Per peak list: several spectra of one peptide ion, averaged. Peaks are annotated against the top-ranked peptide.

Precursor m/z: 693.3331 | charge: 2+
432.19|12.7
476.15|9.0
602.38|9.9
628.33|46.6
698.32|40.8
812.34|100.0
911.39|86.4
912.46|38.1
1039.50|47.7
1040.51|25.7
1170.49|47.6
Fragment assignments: 698.32 = y6, 812.34 = y7, 911.39 = y8, 1039.50 = y9, 1170.49 = y10, 912.46 = y8 iso1, 1040.51 = y9 iso1
What it could be:
  SQMQVNVTADHR: 0.90
Mods: none
Formula: C55H92N20O20S
Theoretical neutral mass: 1384.6517 Da
Stretches of unproven order: S1-Q2, V7-R12

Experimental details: Species: Zea mays. Note that fragmentation was by HCD. The fragment scans are low resolution (about ±0.5 m/z).